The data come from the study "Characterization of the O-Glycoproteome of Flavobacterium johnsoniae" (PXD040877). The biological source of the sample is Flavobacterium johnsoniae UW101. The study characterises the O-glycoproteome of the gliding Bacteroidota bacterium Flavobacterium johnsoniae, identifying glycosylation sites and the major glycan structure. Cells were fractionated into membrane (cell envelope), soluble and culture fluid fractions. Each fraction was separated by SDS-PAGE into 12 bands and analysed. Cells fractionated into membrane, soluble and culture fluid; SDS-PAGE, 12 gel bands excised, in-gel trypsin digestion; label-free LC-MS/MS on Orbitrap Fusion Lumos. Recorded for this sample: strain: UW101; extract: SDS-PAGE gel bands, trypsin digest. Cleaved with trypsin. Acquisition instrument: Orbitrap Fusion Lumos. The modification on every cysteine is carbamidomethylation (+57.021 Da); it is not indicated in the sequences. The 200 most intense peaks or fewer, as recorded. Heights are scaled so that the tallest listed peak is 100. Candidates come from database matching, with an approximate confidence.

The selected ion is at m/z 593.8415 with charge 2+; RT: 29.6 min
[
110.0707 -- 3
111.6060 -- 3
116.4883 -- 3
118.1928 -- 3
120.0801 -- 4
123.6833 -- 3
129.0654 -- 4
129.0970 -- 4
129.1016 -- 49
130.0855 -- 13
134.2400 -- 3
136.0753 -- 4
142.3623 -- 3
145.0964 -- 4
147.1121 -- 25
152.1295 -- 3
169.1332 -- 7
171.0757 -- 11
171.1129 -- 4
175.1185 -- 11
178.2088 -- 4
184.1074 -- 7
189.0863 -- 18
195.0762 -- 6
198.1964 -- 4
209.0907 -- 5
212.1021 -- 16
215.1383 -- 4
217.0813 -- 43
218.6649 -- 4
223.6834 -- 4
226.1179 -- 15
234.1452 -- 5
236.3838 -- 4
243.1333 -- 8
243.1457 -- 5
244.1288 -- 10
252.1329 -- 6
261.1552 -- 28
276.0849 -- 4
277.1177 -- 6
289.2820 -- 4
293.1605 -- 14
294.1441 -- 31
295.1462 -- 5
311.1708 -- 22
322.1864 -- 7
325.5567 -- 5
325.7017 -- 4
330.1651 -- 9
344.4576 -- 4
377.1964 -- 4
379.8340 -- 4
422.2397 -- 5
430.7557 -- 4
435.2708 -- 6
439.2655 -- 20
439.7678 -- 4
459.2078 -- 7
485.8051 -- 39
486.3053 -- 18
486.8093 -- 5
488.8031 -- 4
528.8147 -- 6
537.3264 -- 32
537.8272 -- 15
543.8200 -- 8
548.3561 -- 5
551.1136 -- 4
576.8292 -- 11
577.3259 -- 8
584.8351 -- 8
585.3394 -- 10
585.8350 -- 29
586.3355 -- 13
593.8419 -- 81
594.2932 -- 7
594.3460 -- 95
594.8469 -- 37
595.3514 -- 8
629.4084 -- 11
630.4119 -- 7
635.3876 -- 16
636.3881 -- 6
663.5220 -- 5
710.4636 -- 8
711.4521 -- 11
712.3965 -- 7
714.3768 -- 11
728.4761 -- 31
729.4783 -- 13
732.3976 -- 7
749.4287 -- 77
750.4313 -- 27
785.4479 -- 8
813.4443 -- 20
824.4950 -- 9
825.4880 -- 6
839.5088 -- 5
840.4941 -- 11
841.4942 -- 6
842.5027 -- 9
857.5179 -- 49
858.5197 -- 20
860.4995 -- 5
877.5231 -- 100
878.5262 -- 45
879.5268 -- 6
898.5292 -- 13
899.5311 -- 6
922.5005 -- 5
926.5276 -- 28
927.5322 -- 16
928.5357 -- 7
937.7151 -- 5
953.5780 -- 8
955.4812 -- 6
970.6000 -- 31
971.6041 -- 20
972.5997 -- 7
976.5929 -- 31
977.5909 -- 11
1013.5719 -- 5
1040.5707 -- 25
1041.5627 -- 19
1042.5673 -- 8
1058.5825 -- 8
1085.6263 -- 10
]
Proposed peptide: TDLEVRVLNK, probability 99%
Mods: none
Calculated mass: 1185.6717 Da
Precursor mass error: -2.8 ppm
Share of listed intensity explained: 50%
Cleavages seen: 9 of 9
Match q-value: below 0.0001
Species: Flavobacterium johnsoniae
Fragment matches:
y1-H2O: 129.1016
y1-NH3: 130.0855
y1: 147.1121
a2: 189.0863
b2: 217.0813
y2-H2O: 243.1457
y2-NH3: 244.1288
y2: 261.1552
b3: 330.1651
b4: 459.2078
y8++: 485.8051
y8++ isotope: 486.3053
y8++ 2nd isotope: 486.8093
prec-H2O++: 584.8351
prec-H2O++ isotope: 585.3394
prec++: 593.8419
prec++ isotope: 594.3460
prec++ 2nd isotope: 594.8469
prec++ 3rd isotope: 595.3514
y5: 629.4084
y5 isotope: 630.4119
y6-NH3: 711.4521
b6: 714.3768
y6: 728.4761
y6 isotope: 729.4783
a7: 785.4479
b7: 813.4443
y7-H2O: 839.5088
y7-NH3: 840.4941
y7-NH3 isotope: 841.4942
y7: 857.5179
y7 isotope: 858.5197
a8: 898.5292
a8 isotope: 899.5311
b8: 926.5276
b8 isotope: 927.5322
b8 2nd isotope: 928.5357
y8-NH3: 953.5780
y8: 970.6000
y8 isotope: 971.6041
y8 2nd isotope: 972.5997
b9: 1040.5707
y9: 1085.6263
Further peaks fit a co-eluting peptide: NPVKNSLLFR [z=2] - y1 175.1185, b2 212.1021, b3 311.1708, y2 322.1864, y3 435.2708, b4 439.2655, y4 548.3561, y5 635.3876, y6 749.4287, y7 877.5231, y8 976.5929, b9 1013.5719